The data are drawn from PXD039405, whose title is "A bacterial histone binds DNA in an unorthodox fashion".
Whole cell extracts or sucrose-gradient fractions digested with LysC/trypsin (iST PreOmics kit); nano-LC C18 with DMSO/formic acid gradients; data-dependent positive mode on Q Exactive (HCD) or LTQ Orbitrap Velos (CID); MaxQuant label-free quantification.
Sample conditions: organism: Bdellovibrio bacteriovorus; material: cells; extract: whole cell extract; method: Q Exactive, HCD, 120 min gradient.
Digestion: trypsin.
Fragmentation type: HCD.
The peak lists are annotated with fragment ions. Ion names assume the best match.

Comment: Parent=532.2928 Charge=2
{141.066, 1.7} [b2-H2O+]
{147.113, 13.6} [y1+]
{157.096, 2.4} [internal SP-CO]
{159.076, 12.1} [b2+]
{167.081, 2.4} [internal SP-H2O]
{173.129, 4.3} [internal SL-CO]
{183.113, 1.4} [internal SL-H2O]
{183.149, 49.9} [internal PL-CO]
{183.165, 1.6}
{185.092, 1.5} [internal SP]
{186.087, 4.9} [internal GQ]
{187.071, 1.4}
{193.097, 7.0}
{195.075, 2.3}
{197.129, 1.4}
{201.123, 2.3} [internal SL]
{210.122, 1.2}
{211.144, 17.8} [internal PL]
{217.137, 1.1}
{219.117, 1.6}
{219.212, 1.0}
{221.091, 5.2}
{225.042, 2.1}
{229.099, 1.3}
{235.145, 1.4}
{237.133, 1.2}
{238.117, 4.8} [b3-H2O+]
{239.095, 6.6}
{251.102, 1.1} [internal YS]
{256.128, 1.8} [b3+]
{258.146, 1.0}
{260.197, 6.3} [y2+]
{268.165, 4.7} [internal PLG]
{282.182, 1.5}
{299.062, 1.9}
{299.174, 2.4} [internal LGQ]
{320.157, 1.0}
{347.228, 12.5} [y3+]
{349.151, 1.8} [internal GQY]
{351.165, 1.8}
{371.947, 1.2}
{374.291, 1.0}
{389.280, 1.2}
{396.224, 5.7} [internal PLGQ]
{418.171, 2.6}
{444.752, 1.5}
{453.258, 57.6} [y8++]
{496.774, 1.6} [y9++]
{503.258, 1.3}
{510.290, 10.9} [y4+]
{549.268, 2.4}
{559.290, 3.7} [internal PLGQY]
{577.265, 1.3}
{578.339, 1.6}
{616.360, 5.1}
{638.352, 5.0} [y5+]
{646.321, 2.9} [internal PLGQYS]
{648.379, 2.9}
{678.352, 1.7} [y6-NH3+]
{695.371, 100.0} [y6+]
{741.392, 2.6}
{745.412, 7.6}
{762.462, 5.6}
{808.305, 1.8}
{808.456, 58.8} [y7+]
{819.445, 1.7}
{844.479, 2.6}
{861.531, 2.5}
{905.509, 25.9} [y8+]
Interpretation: ASPLGQYSLK (0.99)
Modified residues: none | Formula: C48H78N12O15 | Theoretical neutral mass: 1062.5710 Da | Mass error: +0.1 ppm | Matched intensity: 82% | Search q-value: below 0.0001 | Source protein: Tetratricopeptide repeat protein (B9G79_14350, A0A1Z3NB19) | Location: 416-425 | Measured neutral mass: 1062.571 Da | Order not fixed by the main ion series: none